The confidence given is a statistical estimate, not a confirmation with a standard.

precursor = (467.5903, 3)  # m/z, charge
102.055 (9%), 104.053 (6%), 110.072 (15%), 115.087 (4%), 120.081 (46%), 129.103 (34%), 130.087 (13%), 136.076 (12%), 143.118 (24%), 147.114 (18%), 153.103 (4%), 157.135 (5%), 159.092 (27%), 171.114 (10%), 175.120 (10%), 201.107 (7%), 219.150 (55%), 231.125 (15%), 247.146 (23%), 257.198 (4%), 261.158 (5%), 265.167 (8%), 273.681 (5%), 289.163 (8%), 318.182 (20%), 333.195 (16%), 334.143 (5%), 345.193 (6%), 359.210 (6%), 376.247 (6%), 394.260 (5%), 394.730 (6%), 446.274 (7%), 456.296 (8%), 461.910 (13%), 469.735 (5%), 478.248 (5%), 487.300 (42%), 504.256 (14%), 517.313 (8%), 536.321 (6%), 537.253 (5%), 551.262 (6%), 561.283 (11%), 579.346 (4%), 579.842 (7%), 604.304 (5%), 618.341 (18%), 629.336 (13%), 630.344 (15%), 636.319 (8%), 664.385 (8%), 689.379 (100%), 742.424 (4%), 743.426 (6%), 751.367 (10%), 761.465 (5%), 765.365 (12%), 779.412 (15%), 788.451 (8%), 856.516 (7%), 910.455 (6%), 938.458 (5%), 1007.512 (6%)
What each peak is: 147.114 y1; 333.195 y2; 446.274 y3; 517.313 y4; 664.385 y5; 779.412 y6; 910.455 y7; 1007.512 y8; 504.256 y8++; 257.198 b2; 129.103 b2++; 394.260 b3; 478.248 b8++; 130.087 y1-NH3; 376.247 b3-H2O; 938.458 b8-NH3; 469.735 b8-NH3++; 461.910 precursor-NH3+++; 334.143 internal DFA; 104.053 imm. M; 110.072 imm. H; 120.081 imm. F; 159.092 imm. W
Proposed peptide: KKHPMDFALWK
Conf.: 99%
Modifications: none
Calculated mass: 1399.7435 Da
Precursor mass error: +4.0 ppm
Matched intensity: 35%
Bond coverage: 9 of 10
Precursor neutral mass: 1399.749 Da
Order not shown by the fragments: none

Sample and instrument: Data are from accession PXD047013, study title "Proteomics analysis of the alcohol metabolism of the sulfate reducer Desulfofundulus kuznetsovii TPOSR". Taxonomy: Desulfofundulus sp. TPOSR. Sample details: strain: TPOSR (DSM 110707); genome: GCF_011393055.1; material: cells; treatment: lactate (20 mM) as electron donor; time: mid-exponential phase. The protease here was trypsin. The fragmentation method was HCD, and the measurements were made on Orbitrap Exploris 480.